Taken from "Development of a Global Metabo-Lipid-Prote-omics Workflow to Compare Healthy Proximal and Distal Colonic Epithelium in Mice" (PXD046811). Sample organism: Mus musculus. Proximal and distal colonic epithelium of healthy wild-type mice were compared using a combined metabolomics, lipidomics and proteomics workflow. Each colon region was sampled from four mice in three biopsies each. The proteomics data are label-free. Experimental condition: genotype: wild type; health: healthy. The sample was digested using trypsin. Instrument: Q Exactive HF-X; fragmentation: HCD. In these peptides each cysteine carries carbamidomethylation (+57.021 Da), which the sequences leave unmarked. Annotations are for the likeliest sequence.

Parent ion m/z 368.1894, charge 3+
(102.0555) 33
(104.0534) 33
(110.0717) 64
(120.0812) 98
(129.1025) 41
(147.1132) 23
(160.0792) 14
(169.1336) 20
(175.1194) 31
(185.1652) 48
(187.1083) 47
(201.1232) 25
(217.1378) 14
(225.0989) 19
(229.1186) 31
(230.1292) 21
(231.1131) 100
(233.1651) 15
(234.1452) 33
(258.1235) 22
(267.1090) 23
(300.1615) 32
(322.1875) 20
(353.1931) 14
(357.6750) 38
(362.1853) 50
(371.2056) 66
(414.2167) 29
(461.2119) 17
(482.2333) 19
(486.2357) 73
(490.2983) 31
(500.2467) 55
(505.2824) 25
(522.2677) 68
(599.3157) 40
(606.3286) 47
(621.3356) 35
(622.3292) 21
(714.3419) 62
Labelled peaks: 102.0555 -> immonium E, 110.0717 -> immonium H, 120.0812 -> immonium F, 129.1025 -> y1-H2O, 147.1132 -> y1, 201.1232 -> int LD-CO, 225.0989 -> int HS, 229.1186 -> int LD, 234.1452 -> y2, 258.1235 -> b2-H2O, 267.1090 -> int EH, 300.1615 -> y5(2+), 353.1931 -> y3-H2O, 357.6750 -> y6(2+), 362.1853 -> p-H2O(3+), 371.2056 -> y3, 414.2167 -> y7(2+), 482.2333 -> y4-H2O, 486.2357 -> b4-H2O, 500.2467 -> y4, 599.3157 -> y5, 714.3419 -> y6
Peptide call: QFLDVEHSK (confident, 99%)
Modifications: none
Chemical formula: C49H75N13O16
Calculated mass: 1101.5455 Da
Precursor mass error: +0.8 ppm
Explained intensity: 59%
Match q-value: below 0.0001
Protein match: Fatty acid synthase (Fasn, P19096)
Protein positions: 2367-2375
Taxon: Mus musculus